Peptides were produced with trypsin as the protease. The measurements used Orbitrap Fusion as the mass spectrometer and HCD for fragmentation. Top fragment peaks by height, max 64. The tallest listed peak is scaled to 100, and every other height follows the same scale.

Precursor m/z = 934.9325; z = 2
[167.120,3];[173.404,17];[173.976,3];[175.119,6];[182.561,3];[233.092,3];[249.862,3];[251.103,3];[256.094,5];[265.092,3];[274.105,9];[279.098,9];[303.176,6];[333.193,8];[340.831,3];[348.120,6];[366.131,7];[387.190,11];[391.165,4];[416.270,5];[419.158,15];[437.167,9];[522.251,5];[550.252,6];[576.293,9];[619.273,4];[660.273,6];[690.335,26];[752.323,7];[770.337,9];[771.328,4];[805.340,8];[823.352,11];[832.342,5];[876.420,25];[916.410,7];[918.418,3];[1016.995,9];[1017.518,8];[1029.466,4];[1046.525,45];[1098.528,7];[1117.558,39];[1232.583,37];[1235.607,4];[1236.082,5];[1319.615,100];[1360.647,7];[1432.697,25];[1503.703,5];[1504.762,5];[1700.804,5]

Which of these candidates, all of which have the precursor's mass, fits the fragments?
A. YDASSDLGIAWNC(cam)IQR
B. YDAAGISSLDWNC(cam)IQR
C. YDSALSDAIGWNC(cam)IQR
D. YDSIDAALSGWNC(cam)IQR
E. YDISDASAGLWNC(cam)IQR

Option: C; peptide: YDSALSDAIGWNC(cam)IQR.

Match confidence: 0.99
Annotated peaks:
y1	175.119
y2	303.176
y3	416.270
y4	576.293
y5	690.335
y6	876.420
y8	1046.525
y9	1117.558
y10	1232.583
y11	1319.615
y12	1432.697
b2	279.098
b3	366.131
b4	437.167
b5	550.252
b7	752.323
b8	823.352
y7-17	916.410
b3-18	348.120
b4-18	419.158
b6-18	619.273
b8-18	805.340
b9-18	918.418
a2	251.103
internal DSA-18	256.094
internal DSA	274.105
internal DSAL	387.190